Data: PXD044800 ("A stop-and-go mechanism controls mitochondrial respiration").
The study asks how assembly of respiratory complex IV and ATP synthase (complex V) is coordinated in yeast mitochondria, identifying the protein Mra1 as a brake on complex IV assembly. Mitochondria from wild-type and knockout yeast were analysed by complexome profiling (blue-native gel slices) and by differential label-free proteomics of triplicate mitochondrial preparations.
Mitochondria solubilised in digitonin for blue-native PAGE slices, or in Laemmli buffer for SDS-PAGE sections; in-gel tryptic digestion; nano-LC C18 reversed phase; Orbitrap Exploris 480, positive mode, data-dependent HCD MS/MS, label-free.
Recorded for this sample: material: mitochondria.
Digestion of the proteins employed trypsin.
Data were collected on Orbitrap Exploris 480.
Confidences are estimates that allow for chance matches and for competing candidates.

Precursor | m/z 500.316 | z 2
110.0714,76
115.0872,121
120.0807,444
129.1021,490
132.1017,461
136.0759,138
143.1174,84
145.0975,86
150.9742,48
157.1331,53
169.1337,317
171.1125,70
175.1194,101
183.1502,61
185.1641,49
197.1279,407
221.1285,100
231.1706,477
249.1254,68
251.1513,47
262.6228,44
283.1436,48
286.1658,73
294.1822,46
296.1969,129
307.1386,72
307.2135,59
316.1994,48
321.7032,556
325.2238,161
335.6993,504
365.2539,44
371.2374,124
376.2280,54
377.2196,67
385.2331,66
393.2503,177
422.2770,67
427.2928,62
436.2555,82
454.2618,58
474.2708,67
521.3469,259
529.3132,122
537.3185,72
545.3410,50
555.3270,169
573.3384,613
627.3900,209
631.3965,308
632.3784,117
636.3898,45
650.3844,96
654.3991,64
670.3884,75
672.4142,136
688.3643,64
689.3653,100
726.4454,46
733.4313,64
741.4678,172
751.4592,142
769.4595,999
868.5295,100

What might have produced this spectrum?
FTKPVPVVL (very strong)

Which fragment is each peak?
y(1) 132.1017, y(2) 231.1706, y(4) 427.2928, b(2) 249.1254, b(3) 377.2196, b(4) 474.2708, b(5) 573.3384, b(6) 670.3884, b(6)++ 335.6993, b(7) 769.4595, b(7)++ 385.2331, b(8) 868.5295, b(5)-H2O 555.3270, b(7)-H2O++ 376.2280, a(2) 221.1285, a(5) 545.3410, a(7) 741.4678, internal-PV-CO 169.1337, internal-PV 197.1279, internal-PVP 294.1822, internal-VPV 296.1969, internal-KPV 325.2238, internal-PVPV 393.2503, internal-KPVP 422.2770, F immonium 120.0807